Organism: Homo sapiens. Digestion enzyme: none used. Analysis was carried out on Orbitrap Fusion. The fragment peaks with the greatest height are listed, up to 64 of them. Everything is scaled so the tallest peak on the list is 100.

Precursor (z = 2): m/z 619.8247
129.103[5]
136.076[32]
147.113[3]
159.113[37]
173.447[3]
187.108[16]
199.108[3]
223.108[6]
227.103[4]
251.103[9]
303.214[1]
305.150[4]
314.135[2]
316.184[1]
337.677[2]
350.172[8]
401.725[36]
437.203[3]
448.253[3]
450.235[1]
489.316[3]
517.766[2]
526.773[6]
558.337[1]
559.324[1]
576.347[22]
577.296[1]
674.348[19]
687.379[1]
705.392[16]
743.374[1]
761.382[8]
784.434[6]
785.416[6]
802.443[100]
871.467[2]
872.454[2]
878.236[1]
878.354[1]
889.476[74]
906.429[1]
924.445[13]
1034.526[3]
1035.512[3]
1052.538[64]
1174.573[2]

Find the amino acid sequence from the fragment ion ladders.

Taking the precursor at m/z 619.8247 with its charge of 2+, we get a neutral mass of 1237.635 Da.

y ladder (C-terminus first), start = water + proton (19.018):
y1 147.113: +128.095 = K
y2 303.214: +156.101 = R
y4 489.316: +186.102 = a gap that may be S + V (this step gives no order)
y5 576.347: +87.031 = S
y6 705.392: +129.045 = E
y7 802.443: +97.051 = P
y8 889.476: +87.033 = S
y9 1052.538: +163.062 = Y
MH+ exceeds the last y ion by 186.10, corresponding to a gap that may be S + V (this step gives no order)

b-ion ladder, read starting at the N-terminus, from a single proton (1.007):
b2 187.108: +186.101 = a gap that may be S + V (this step gives no order)
b3 350.172: +163.064 = Y
b4 437.203: +87.031 = S

These singly charged ions give only part of the sequence: <gap 186.101>YSPES<gap 186.102>RK.

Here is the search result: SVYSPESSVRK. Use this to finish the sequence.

SV accounts for the 186.101 gap (calc. 186.100).
SV accounts for the 186.102 gap (calc. 186.100).
Its calculated mass is 1237.630 Da, and the precursor gives 1237.635.

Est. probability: 99%
Peaks accounted for: y1-H2O (129.103), imm Y (136.076), y1 (147.113), a2 (159.113), b2 (187.108), internal PE-CO (199.108), internal YS-CO (223.108), internal PE (227.103), internal YS (251.103), y2 (303.214), internal SPE (314.135), b3 (350.172), y7^2 (401.725), b4 (437.203), y4 (489.316), y9-H2O^2 (517.766), y9^2 (526.773), y5-H2O (558.337), y5-NH3 (559.324), y5 (576.347), y6-H2O (687.379), y6 (705.392), y7-H2O (784.434), y7-NH3 (785.416), y7 (802.443), y8-H2O (871.467), y8-NH3 (872.454), y8 (889.476), y9-H2O (1034.526), y9-NH3 (1035.512), y9 (1052.538)